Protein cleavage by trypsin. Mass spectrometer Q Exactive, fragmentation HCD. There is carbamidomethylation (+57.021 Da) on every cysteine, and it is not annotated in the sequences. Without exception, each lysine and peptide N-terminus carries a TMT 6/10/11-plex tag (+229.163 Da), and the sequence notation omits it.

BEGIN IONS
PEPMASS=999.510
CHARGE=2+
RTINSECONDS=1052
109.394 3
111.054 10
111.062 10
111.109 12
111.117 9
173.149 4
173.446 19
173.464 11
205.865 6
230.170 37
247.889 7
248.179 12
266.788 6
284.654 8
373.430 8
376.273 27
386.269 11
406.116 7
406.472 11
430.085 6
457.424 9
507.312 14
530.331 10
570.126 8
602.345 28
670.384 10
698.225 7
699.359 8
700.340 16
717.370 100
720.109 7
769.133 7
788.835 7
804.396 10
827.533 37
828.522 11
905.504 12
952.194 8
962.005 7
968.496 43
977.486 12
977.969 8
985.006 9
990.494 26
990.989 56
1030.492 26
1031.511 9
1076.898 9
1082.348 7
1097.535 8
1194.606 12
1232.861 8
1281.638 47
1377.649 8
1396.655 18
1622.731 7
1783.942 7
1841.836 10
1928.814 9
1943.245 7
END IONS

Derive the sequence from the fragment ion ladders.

Given a precursor m/z of 999.510 and a charge of 2+, the neutral mass equals 1997.005 Da.

y ladder, read from the C-terminal end, beginning with water plus a proton (19.018):
y1 376.273: +357.255 = K(+229.16)
y2 507.312: +131.039 = M
y3 670.384: +163.072 = Y
y(n) 968.496: +298.112 = an unresolved gap
y(n) 1097.535: +129.039 = E
y(n) 1194.606: +97.071 = P
y(n) 1281.638: +87.032 = S
y(n) 1396.655: +115.017 = D
Going from the last y ion to the whole peptide (MH+): 601.36 = an unresolved gap

The b series goes from the N-terminus, and its starting value is a proton (1.007):
b1 386.269: +385.262 = R with the terminal +229.16
b3 602.345: +216.076 = possibly D + T, or E + S (order not shown)
b4 717.370: +115.025 = D
b5 804.396: +87.026 = S
b7 1030.492: +226.096 = possibly E + P (order not shown)
b(n) 1622.731: +592.239 = an unresolved gap
The whole peptide (MH+ - H2O) lies 357.27 above the last b ion, matching K(+229.16)

What the steps support is R<216.076>DSPE<298.112>YMK; they leave the rest open.

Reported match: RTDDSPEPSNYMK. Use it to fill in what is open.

216.076 Da is TD, whose residues add up to 216.075.
298.112 Da is PSN, whose residues add up to 298.128.
Peptide mass: 1996.993 Da (calculated).

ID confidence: 90%
Assignments:
tag ion	230.170
y1	376.273
b1	386.269
y2	507.312
b3	602.345
y3	670.384
b4-H2O	699.359
b4-NH3	700.340
b4	717.370
b5	804.396
y6	968.496
precursor-H2O 2+	990.494
precursor-NH3 2+	990.989
b7	1030.492
y7	1097.535
y8	1194.606
y9	1281.638
y10	1396.655
b12	1622.731